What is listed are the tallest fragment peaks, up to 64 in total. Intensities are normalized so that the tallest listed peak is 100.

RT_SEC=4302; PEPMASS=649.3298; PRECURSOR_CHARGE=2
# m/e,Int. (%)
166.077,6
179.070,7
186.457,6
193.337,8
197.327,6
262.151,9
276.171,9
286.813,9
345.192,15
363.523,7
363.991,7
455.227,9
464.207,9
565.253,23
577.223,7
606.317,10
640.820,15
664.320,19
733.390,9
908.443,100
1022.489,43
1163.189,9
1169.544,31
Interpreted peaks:
262.15 → y2
464.21 → y4
565.25 → y5
664.32 → y6
908.44 → y8
1022.49 → y9
1169.54 → y10
276.17 → b2
733.39 → b6
640.82 → precursor-NH3^2
Suggested sequence: KFNPFVTSDRS (very strong)
Elemental formula: C58H88N16O18
Calculated mass: 1296.6463 Da
Mass error: -0.9 ppm
Matched intensity: 71%
Bond coverage: 7 of 10
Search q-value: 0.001
Order not fixed by the main ion series: P4-F5, S8-D9, R10-S11

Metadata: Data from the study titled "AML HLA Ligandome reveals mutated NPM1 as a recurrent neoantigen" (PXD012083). Taxon: Homo sapiens. Data were acquired on peptides that had not been treated with a protease. Peptides were fragmented with CID.